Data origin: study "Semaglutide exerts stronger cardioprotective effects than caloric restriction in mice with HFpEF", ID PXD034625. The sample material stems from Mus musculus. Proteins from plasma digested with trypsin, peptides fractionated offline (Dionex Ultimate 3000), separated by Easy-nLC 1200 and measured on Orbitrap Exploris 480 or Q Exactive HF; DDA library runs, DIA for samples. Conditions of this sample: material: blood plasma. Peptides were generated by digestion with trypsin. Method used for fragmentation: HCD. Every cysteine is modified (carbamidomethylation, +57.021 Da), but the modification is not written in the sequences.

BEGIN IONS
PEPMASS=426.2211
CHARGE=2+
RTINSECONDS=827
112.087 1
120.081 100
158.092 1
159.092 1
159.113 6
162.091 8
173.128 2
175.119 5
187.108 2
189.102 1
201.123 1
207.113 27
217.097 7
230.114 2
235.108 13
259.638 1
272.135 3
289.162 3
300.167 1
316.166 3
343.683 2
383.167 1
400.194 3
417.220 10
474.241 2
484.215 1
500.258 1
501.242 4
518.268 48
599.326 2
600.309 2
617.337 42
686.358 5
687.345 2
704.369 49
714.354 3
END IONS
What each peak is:
y1 +R 175.119
y2 +N 289.162
y3 +Q 417.220
y4 +T 518.268
y4(2+) 259.638
y5 +V 617.337
y6 +S 704.369
b2 +FS 235.108
y1-NH3 158.092
y2-NH3 272.135
y3-NH3 400.194
y4-H2O 500.258
y4-NH3 501.242
y5-H2O 599.326
y5-NH3 600.309
y5-H2O(2+) 300.167
y6-H2O 686.358
y6-NH3 687.345
y6-H2O(2+) 343.683
b2-H2O 217.097
b3-H2O 316.166
a2 207.113
internal-SV-CO 159.113
internal-VT-CO 173.128
internal-SV 187.108
internal-VT 201.123
internal-TQ 230.114
Imm-R-NH3 112.087
Imm-F 120.081
Sequences that fit:
- FSVTQNR (0.99)
Explained intensity: 95%
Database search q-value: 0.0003
Species: Mus musculus
Order taken from the database: none